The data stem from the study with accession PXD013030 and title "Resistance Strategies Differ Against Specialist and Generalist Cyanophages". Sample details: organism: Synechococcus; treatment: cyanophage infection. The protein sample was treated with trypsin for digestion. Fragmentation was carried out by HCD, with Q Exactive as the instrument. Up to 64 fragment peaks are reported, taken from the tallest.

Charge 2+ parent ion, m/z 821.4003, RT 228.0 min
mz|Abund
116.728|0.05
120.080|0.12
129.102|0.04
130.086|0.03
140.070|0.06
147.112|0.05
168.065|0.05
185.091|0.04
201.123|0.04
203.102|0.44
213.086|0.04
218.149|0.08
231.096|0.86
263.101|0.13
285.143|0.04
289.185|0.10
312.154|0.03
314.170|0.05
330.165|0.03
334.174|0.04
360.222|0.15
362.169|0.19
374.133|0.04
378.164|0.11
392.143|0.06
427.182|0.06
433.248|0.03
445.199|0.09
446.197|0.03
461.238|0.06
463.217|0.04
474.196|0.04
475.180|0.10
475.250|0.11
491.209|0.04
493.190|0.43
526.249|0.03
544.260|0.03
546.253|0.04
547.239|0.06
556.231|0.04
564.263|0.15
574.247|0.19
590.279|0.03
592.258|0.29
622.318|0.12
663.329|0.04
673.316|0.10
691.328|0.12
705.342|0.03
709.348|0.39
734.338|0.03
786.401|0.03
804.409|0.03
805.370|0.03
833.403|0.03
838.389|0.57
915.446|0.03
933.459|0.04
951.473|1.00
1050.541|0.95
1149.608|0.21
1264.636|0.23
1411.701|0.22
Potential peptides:
1. TEFDVVLESFDAAAK (confidence 99%)
Elemental formula: C74H112N16O26
Error: -4.5 ppm
Cleavages seen: 13 of 14
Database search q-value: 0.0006
Observed mass: 1640.786 Da
Assignments:
| m/z | ion |
|---|---|
| 951.473 | y9 |
| 1050.541 | y10 |
| 231.096 | b2 |
| 838.389 | y8 |
| 203.102 | a2 |
| 493.190 | b4 |
| 709.348 | y7 |
| 592.258 | b5 |
| 1264.636 | y12 |
| 1411.701 | y13 |
| 1149.608 | y11 |
| 574.247 | b5-H2O |
| 362.169 | internal FDV |
| 564.263 | a5 |
| 360.222 | y4 |
| 263.101 | internal FD |
| 691.328 | b6 |
| 120.080 | F immonium |
| 622.318 | y6 |
| 475.250 | y5 |
| 378.164 | b3 |
| 289.185 | y3 |
| 475.180 | b4-H2O |
| 673.316 | b6-H2O |
| 218.149 | y2 |
| 461.238 | internal FDVV |
| 392.143 | internal EFD |
| 147.112 | y1 |
| 314.170 | internal DVV |
| 213.086 | b2-H2O |
| 374.133 | internal EFD-H2O |
| 491.209 | internal EFDV |
| 933.459 | b8 |
| 663.329 | a6 |
| 201.123 | y2-NH3 |
| 129.102 | y1-H2O |
| 915.446 | b8-H2O |
| 330.165 | internal LES |
| 804.409 | b7 |
| 312.154 | internal LES-H2O |
| 786.401 | b7-H2O |
| 130.086 | y1-NH3 |